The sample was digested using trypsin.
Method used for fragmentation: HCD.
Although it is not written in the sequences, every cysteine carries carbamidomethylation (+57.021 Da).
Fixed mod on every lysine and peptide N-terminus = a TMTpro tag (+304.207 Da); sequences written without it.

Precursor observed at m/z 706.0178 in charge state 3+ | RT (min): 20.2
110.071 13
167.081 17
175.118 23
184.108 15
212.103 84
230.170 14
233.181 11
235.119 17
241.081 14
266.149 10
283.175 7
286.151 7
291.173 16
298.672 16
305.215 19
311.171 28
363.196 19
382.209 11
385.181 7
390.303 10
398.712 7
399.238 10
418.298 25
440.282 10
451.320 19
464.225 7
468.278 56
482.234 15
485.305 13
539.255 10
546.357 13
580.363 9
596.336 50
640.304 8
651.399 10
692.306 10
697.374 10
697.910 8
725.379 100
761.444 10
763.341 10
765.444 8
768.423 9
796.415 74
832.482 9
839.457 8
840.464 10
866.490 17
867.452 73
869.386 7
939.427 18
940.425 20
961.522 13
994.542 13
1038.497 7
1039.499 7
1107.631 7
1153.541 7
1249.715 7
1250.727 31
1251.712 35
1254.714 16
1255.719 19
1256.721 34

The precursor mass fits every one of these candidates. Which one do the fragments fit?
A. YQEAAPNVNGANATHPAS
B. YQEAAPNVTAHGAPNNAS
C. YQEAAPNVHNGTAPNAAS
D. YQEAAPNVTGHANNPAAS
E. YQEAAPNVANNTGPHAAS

E (YQEAAPNVANNTGPHAAS). Matched fragment ions of the b and y series: 7 for A, 7 for B, 7 for C, 7 for D and 11 for E.

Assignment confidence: 99%
Ion assignments: 110.071: immonium H | 305.215: intact tag | 311.171: int. PNV | 382.209: int. APNV | 385.181: y_4 | 440.282: a_1 | 464.225: y_5-H2O | 468.278: b_1 | 482.234: y_5 | 539.255: y_6 | 596.336: b_2 | 640.304: y_7 | 725.379: b_3 | 768.423: a_4 | 796.415: b_4 | 839.457: a_5 | 867.452: b_5 | 939.427: y_10 | 940.425: y_10 13C | 1038.497: y_11 | 1039.499: y_11 13C